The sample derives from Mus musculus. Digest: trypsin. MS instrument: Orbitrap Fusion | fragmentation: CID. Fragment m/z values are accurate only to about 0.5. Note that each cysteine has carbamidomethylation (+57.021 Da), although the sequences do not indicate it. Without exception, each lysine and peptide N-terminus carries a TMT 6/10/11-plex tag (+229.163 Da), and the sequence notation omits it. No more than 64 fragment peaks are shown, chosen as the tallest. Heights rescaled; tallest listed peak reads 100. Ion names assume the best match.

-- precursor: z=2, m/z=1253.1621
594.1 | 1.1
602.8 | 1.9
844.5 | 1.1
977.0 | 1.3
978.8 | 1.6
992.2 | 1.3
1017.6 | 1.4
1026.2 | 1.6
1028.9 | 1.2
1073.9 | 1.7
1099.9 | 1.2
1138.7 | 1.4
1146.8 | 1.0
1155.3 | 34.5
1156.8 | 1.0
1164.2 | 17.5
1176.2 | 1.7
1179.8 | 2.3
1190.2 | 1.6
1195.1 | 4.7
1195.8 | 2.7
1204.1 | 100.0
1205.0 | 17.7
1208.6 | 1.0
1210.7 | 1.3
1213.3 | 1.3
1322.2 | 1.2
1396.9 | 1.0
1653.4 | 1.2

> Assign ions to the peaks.
1028.9 y5-98
1099.9 y6-98
1204.1 precursor-98(2+)

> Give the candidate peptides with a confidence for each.
  EGAKS[+79.9663]PAEAKS[+79.9663]PEK (almost certain)

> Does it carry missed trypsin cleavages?
Yes, 2: after K4 and K10.

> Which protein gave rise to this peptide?
Neurofilament heavy polypeptide (Nefh, P19246), residues 779 to 792.